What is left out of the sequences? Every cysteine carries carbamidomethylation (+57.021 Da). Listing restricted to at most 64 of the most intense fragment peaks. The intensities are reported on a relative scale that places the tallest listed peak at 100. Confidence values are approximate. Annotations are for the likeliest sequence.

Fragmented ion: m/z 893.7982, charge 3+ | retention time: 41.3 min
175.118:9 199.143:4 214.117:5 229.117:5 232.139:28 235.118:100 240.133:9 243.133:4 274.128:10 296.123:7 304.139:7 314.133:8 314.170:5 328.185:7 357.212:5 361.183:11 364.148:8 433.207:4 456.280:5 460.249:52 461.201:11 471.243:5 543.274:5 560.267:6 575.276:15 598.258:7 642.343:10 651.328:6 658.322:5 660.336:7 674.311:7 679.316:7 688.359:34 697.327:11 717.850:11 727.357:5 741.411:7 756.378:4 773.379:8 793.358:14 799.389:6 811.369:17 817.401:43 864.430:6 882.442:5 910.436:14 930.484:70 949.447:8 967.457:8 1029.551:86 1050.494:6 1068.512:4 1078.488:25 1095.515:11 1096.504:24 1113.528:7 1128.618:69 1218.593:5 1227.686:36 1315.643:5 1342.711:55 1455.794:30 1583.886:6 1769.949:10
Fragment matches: 175.12 (y1 +R); 232.14 (y2 +G); 361.18 (y3 +E); 460.25 (y4 +V); 575.28 (y5 +D); 688.36 (y6 +L); 817.40 (y7 +E); 930.48 (y8 +L); 1029.55 (y9 +V); 1128.62 (y10 +V); 1227.69 (y11 +V); 1342.71 (y12 +D); 1455.79 (y13 +L); 1583.89 (y14 +K); 1769.95 (y16 +GE); 235.12 (b2 +HP); 598.26 (b5 +SEF); 697.33 (b6 +V); 811.37 (b7 +N); 910.44 (b8 +V); 967.46 (b9 +G); 1096.50 (b10 +E); 799.39 (y7-18); 304.14 (b3-18); 679.32 (b6-18); 793.36 (b7-18); 949.45 (b9-18); 1078.49 (b10-18); 660.34 (b12-18(2+)); 717.85 (b13-18(2+)); 882.44 (a8); 1068.51 (a10); 199.14 (int VV); 214.12 (int VN); 229.12 (int LD); 243.13 (int LE); 296.12 (int PSE-18); 314.13 (int PSE); 314.17 (int DVV); 328.19 (int LDV); 357.21 (int KLD); 364.15 (int SEF); 456.28 (int KLDV); 461.20 (int PSEF); 471.24 (int LELD); 560.27 (int PSEFV); 674.31 (int PSEFVN)
Rank 1: HPSEFVNVGEKLDVVVLELDVEGR
Posterior probability: 0.99
Mods: none
Molecular formula: C119H191N31O39
Error: -7.0 ppm
Share of listed intensity explained: 89%
Observed mass: 2678.373 Da

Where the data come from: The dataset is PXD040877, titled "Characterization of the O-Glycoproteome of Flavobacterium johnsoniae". The biological material was derived from Flavobacterium johnsoniae UW101. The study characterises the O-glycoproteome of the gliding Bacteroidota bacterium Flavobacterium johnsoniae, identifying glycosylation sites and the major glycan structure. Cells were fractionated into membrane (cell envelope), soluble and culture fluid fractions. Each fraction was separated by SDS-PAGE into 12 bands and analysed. Cells fractionated into membrane, soluble and culture fluid; SDS-PAGE, 12 gel bands excised, in-gel trypsin digestion; label-free LC-MS/MS on Orbitrap Fusion Lumos. The digestion used trypsin. Spectrometer: Orbitrap Fusion Lumos.